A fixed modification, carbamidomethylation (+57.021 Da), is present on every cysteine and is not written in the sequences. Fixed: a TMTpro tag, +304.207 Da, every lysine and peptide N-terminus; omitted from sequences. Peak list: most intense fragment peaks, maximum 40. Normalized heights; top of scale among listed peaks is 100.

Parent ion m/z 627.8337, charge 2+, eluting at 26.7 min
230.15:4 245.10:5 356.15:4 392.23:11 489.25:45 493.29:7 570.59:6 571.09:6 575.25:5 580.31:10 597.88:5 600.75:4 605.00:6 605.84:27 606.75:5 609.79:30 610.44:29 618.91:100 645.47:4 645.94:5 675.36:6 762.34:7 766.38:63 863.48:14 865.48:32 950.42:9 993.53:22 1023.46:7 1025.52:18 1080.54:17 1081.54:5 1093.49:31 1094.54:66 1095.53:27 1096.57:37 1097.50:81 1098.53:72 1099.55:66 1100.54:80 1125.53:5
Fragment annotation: 489.25 [y4]; 675.36 [y6]; 762.34 [y7]; 863.48 [y8]; 392.23 [b1]; 493.29 [b2]; 580.31 [b3]; 766.38 [b5]; 865.48 [b6]; 993.53 [b7]; 1080.54 [b8]; 618.91 [parent-H2O^2+]; 1081.54 [b8 M+1]
Leading candidate: STSGEVQSR - very high
PTMs: only the fixed ones
Elemental formula: C44[13C]7H88N14[15N]2O20
Monoisotopic mass: 1253.6536 Da
Precursor error: -0.6 ppm
Intensity explained: 34%
Bond coverage: 7 of 8
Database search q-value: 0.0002
Protein match: Uncharacterized protein (KY5_3950, A0A291QBM5)
Protein positions: 1354-1362
Measured neutral mass: 1253.653 Da

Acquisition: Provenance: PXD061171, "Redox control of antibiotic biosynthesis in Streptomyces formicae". Species of origin: Streptomyces formicae. Enzymatic digestion was performed using trypsin. Spectra were recorded on Orbitrap Eclipse using CID fragmentation. Low-resolution MS/MS; allow 0.5 m/z on fragment masses.